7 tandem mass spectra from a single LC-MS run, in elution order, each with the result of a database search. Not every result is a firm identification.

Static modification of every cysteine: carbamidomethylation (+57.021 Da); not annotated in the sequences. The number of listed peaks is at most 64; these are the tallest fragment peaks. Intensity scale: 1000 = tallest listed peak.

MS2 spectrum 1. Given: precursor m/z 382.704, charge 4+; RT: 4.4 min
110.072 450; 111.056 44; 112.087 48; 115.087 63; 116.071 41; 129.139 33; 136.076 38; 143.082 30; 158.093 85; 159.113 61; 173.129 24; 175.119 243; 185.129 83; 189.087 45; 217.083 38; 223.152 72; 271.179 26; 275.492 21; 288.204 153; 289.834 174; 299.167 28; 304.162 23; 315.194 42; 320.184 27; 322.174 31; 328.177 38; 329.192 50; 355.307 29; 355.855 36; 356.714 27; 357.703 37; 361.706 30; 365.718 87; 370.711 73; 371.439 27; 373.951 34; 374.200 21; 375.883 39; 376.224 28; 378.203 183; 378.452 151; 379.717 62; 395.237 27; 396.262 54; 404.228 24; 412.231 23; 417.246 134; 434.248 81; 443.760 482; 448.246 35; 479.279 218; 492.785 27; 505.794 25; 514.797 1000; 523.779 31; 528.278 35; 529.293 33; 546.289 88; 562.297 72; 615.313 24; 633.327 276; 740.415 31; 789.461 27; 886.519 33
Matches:
1. (+28.03)-KK(+28.03)CPSTHSEELR: leaning, 65%
2. K(+28.03)K(+28.03)CPSTHSEELR: doubtful, 20%
Source protein: Glutamate--cysteine ligase regulatory subunit (Gclm, O09172) | Residues: 33-44
Annotation, taking the likeliest candidate:
| m/z | ion |
|---|---|
| 110.072 | imm(H) |
| 112.087 | imm(R-NH3) |
| 129.139 | a1 |
| 158.093 | y1-NH3 |
| 175.119 | y1 |
| 271.179 | y2-NH3 |
| 288.204 | y2 |
| 299.167 | b7+++ |
| 320.184 | b5-H2O++ |
| 328.177 | b8+++ |
| 329.192 | b5++ |
| 370.711 | b6-H2O++ |
| 378.203 | prec-H2O++++ |
| 378.452 | prec-NH3++++ |
| 379.717 | b6++ |
| 417.246 | y3 |
| 448.246 | b7++ |
| 528.278 | y4-H2O |
| 546.289 | y4 |
| 615.313 | y5-H2O |
| 633.327 | y5 |
| 740.415 | b6-H2O |

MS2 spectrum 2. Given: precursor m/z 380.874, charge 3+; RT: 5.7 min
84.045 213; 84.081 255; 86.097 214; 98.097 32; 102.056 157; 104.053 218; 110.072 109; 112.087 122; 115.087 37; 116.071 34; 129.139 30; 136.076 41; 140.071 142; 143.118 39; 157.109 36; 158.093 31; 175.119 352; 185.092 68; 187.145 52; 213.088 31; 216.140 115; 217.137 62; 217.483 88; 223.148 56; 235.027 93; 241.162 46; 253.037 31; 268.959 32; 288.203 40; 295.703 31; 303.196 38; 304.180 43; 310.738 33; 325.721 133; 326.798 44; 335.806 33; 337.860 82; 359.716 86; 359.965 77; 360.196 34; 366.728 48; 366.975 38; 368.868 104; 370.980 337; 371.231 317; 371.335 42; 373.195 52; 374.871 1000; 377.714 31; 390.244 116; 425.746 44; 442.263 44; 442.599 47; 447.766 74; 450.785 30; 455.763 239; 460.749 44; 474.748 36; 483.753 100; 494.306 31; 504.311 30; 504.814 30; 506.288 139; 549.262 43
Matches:
1. ETMEK(+28.03)YK(+28.03)R: fairly confident, 90%
PTMs: dimethylation on K5 and dimethylation on K7 | Monoisotopic mass: 1139.6009 Da | Share of listed intensity explained: 49% | Source protein: GrpE protein homolog 1, mitochondrial (Grpel1, Q99LP6) | Residues: 73-80 | Residues the ladder does not order: Y6-K7
Annotation:
| m/z | ion |
|---|---|
| 84.045 | imm(E-H2O) |
| 102.056 | a1 |
| 104.053 | imm(M) |
| 112.087 | imm(R-NH3) |
| 136.076 | imm(Y) |
| 157.109 | y1-H2O |
| 158.093 | y1-NH3 |
| 175.119 | y1 |
| 213.088 | b2-H2O |
| 304.180 | y6+++ |
| 325.721 | y4++ |
| 337.860 | y7+++ |
| 374.871 | prec-H2O+++ |
| 390.244 | y5++ |
| 455.763 | y6++ |
| 474.748 | b7-H2O++ |
| 483.753 | b7++ |
| 494.306 | y3 |
| 506.288 | y7++ |

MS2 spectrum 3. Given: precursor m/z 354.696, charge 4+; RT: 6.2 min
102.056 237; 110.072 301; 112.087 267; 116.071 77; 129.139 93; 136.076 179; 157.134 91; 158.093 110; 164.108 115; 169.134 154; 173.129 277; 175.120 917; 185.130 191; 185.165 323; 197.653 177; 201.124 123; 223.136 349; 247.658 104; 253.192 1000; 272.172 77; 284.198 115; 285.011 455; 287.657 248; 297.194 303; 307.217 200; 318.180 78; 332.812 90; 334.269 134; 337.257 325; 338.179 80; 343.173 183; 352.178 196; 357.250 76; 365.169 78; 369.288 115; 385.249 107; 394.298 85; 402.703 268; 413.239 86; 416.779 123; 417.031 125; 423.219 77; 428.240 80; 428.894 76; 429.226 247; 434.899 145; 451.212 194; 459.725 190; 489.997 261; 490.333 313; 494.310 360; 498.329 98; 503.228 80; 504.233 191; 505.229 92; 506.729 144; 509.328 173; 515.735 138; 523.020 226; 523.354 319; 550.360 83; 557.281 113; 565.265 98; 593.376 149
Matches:
1. IK(+28.03)VENTEENRR: fairly confident, 85%
PTMs: dimethylation on K2 | Monoisotopic mass: 1414.7528 Da | Share of listed intensity explained: 40% | Source protein: Fructose-bisphosphate aldolase B (Aldob, Q91Y97) | Residues: 47-57 | Residues the ladder does not order: K2-V3, N9-R10
Annotation:
| m/z | ion |
|---|---|
| 102.056 | imm(E) |
| 112.087 | imm(R-NH3) |
| 158.093 | y1-NH3 |
| 175.120 | y1 |
| 223.136 | y3++ |
| 253.192 | b2-NH3 |
| 287.657 | y4++ |
| 343.173 | y5-H2O++ |
| 352.178 | y5++ |
| 369.288 | b3 |
| 385.249 | internal K(+28.03)VE |
| 402.703 | y6++ |
| 428.240 | y3-NH3 |
| 434.899 | y10+++ |
| 451.212 | y7-NH3++ |
| 459.725 | y7++ |
| 498.329 | b4 |
| 515.735 | y8-NH3++ |
| 557.281 | y4-NH3 |
| 565.265 | y9-NH3++ |

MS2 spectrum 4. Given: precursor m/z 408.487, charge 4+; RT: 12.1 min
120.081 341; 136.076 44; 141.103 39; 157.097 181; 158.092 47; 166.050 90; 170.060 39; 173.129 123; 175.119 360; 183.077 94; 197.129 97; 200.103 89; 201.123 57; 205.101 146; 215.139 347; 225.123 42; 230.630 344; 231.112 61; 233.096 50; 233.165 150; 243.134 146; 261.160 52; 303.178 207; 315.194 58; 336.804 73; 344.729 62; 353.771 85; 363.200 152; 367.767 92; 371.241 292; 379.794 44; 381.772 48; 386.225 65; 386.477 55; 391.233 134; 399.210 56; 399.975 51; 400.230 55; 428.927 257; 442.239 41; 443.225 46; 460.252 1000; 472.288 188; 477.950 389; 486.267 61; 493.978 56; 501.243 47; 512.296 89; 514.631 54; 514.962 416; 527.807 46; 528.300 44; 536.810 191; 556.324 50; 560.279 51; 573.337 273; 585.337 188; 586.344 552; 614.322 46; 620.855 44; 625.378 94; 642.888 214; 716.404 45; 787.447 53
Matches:
1. AQFLVEK(+28.03)AK(+28.03)QEQR: fairly confident, 90%
PTMs: dimethylation on K7 and dimethylation on K9 | Monoisotopic mass: 1629.9202 Da | Share of listed intensity explained: 51% | Source protein: Prohibitin-2 (Phb2, O35129) | Residues: 210-222 | Residues the ladder does not order: A1-Q2, Q10-E11
Annotation:
| m/z | ion |
|---|---|
| 120.081 | imm(F) |
| 158.092 | y1-NH3 |
| 175.119 | y1 |
| 183.077 | b2-NH3 |
| 200.103 | b2 |
| 233.165 | internal FL-CO |
| 261.160 | internal FL |
| 303.178 | y2 |
| 315.194 | y7+++ |
| 391.233 | y9+++ |
| 428.927 | y10+++ |
| 460.252 | b4 |
| 472.288 | y7++ |
| 477.950 | y11+++ |
| 527.807 | y8-H2O++ |
| 528.300 | y8-NH3++ |
| 536.810 | y8++ |
| 560.279 | y4 |
| 586.344 | y9++ |
| 642.888 | y10++ |
| 716.404 | y5 |
| 787.447 | y6 |

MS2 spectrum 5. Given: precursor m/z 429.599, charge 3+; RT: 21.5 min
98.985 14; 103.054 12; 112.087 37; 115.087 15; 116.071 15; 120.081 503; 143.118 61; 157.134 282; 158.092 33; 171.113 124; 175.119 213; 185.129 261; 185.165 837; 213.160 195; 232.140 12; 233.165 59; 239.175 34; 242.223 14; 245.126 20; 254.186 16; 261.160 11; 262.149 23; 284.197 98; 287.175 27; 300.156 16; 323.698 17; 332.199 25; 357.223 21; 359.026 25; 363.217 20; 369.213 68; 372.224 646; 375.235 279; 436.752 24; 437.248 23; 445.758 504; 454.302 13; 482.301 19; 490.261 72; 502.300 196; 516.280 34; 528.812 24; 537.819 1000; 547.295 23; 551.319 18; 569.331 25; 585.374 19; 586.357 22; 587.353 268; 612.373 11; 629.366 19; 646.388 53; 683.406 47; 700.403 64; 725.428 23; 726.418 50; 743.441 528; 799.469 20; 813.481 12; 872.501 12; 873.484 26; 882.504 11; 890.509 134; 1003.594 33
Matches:
1. IVALFPK(+28.03)DISR: fairly confident, 90%
PTMs: dimethylation on K7 | Monoisotopic mass: 1285.7758 Da | Share of listed intensity explained: 94% | Source protein: Glycogen phosphorylase, liver form (Pygl, Q9ET01) | Residues: 415-425 | Residues the ladder does not order: none
Annotation:
| m/z | ion |
|---|---|
| 112.087 | imm(R-NH3) |
| 120.081 | imm(F) |
| 143.118 | internal VA-CO |
| 157.134 | internal AL-CO |
| 158.092 | y1-NH3 |
| 171.113 | internal VA |
| 175.119 | y1 |
| 185.129 | internal AL |
| 185.165 | a2 |
| 213.160 | b2 |
| 233.165 | internal LF-CO |
| 245.126 | y2-NH3 |
| 254.186 | internal PK(+28.03) |
| 261.160 | internal LF |
| 262.149 | y2 |
| 284.197 | b3 |
| 323.698 | y5++ |
| 332.199 | internal ALF |
| 357.223 | y3-H2O |
| 363.217 | y6-H2O++ |
| 369.213 | internal PK(+28.03)D |
| 372.224 | y6++ |
| 375.235 | y3 |
| 436.752 | y7-H2O++ |
| 437.248 | y7-NH3++ |
| 445.758 | y7++ |
| 482.301 | internal PK(+28.03)DI |
| 490.261 | y4 |
| 502.300 | y8++ |
| 516.280 | internal FPK(+28.03)D |
| 528.812 | y9-H2O++ |
| 537.819 | y9++ |
| 569.331 | internal PK(+28.03)DIS |
| 587.353 | y10++ |
| 629.366 | y5-NH3 |
| 646.388 | y5 |
| 725.428 | y6-H2O |
| 726.418 | y6-NH3 |
| 743.441 | y6 |
| 872.501 | y7-H2O |
| 873.484 | y7-NH3 |
| 890.509 | y7 |
| 1003.594 | y8 |

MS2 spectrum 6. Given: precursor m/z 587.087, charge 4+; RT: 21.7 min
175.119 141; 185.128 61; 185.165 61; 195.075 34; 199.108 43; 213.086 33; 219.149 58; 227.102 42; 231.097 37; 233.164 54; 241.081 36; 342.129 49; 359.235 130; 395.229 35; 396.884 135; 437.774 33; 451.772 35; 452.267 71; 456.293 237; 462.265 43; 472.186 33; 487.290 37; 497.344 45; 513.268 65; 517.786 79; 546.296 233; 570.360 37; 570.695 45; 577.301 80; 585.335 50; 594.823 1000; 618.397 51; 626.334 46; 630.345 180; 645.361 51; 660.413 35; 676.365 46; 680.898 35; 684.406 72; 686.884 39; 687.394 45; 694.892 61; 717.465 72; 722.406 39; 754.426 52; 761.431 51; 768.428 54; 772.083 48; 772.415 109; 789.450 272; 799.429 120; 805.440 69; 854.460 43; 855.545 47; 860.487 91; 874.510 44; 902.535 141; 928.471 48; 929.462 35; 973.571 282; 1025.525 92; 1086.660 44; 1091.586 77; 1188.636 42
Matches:
1. LVQK(+28.03)YEIALAPGMGEVK(+28.03)TVSR: fairly confident, 85%
PTMs: dimethylation on K4 and dimethylation on K17 | Monoisotopic mass: 2344.3188 Da | Share of listed intensity explained: 64% | Source protein: Sterol 26-hydroxylase, mitochondrial (Cyp27a1, Q9DBG1) | Residues: 496-516 | Residues the ladder does not order: L1-K4, G14-E15, T18-S20
Annotation:
| m/z | ion |
|---|---|
| 175.119 | y1 |
| 185.128 | internal IA |
| 185.165 | a2 |
| 359.235 | y6++ |
| 395.229 | b6++ |
| 396.884 | y11+++ |
| 451.772 | b7++ |
| 452.267 | y8++ |
| 462.265 | y4 |
| 472.186 | internal PGMGE |
| 487.290 | b8++ |
| 497.344 | b4 |
| 517.786 | y9++ |
| 546.296 | y10++ |
| 577.301 | internal QK(+28.03)YE |
| 594.823 | y11++ |
| 618.397 | y5 |
| 630.345 | y12++ |
| 660.413 | b5 |
| 686.884 | y13++ |
| 717.465 | y6 |
| 722.406 | y14++ |
| 772.415 | b6-NH3 |
| 789.450 | b6 |
| 902.535 | b7 |
| 973.571 | b8 |
| 1086.660 | b9 |
| 1091.586 | y10 |
| 1188.636 | y11 |

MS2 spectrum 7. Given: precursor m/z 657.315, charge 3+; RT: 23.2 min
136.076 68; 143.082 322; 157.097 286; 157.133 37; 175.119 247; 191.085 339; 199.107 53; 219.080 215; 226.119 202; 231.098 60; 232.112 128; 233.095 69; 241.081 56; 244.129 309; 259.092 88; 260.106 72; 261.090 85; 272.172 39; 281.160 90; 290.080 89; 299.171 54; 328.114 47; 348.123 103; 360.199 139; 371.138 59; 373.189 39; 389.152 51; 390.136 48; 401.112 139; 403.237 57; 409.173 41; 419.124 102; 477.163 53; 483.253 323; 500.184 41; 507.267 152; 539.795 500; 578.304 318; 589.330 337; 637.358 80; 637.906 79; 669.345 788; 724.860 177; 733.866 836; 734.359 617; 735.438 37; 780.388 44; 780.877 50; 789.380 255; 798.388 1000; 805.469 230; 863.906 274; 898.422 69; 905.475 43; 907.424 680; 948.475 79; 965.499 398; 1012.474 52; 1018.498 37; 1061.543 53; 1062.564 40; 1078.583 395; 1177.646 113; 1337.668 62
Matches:
1. GVSMEECVLCAK(+28.03)AFGQR: fairly confident, 90%
PTMs: dimethylation on K12 | Monoisotopic mass: 1968.9220 Da | Share of listed intensity explained: 83% | Source protein: Formimidoyltransferase-cyclodeaminase (Ftcd, Q91XD4) | Residues: 98-114 | Residues the ladder does not order: G1-V2, A11-K12, G15-Q16
Annotation:
| m/z | ion |
|---|---|
| 157.097 | b2 |
| 175.119 | y1 |
| 191.085 | internal SM-CO |
| 219.080 | internal SM |
| 226.119 | b3-H2O |
| 231.098 | internal EE-CO |
| 232.112 | internal CV-CO |
| 233.095 | internal ME-CO |
| 241.081 | internal EE-H2O |
| 244.129 | b3 |
| 259.092 | internal EE |
| 260.106 | internal CV |
| 261.090 | internal ME |
| 290.080 | internal EC |
| 348.123 | internal SME |
| 360.199 | y3 |
| 371.138 | internal ECV-H2O |
| 373.189 | internal CVL |
| 389.152 | internal ECV |
| 390.136 | internal MEE |
| 401.112 | internal EEC-H2O |
| 403.237 | y7++ |
| 419.124 | internal EEC |
| 477.163 | internal SMEE |
| 483.253 | y8++ |
| 507.267 | y4 |
| 539.795 | y9++ |
| 578.304 | y5 |
| 589.330 | y10++ |
| 669.345 | y11++ |
| 724.860 | y12-H2O++ |
| 733.866 | y12++ |
| 789.380 | y13-H2O++ |
| 798.388 | y13++ |
| 805.469 | y7 |
| 863.906 | y14++ |
| 907.424 | y15++ |
| 948.475 | y8-NH3 |
| 965.499 | y8 |
| 1078.583 | y9 |
| 1177.646 | y10 |

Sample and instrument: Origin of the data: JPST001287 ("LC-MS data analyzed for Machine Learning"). The sample derives from Mus musculus. Method study using machine learning to classify true peptide chromatographic peaks versus noise in LC-MS/MS data. Tryptic digests of a single mouse liver were analysed unlabelled for algorithm training and evaluation, and as a 1:1 mixture of light and heavy dimethyl-labelled peptides for a quantitative test. Liver homogenized in phase-transfer surfactant, reduced (TCEP), alkylated (iodoacetamide), digested with trypsin and Lys-C, StageTip C18 desalted; optional light/heavy dimethyl labelling; nanoLC (EASY-nLC 1000, C18) with Q Exactive MS/MS. Conditions of this sample: strain: C57BL/6; material: liver; health: healthy adult male; extract: tryptic and Lys-C peptides; mix: light and heavy dimethyl-labelled liver digest 1:1. Proteolysis: trypsin. Tandem mass spectra were obtained on Q Exactive.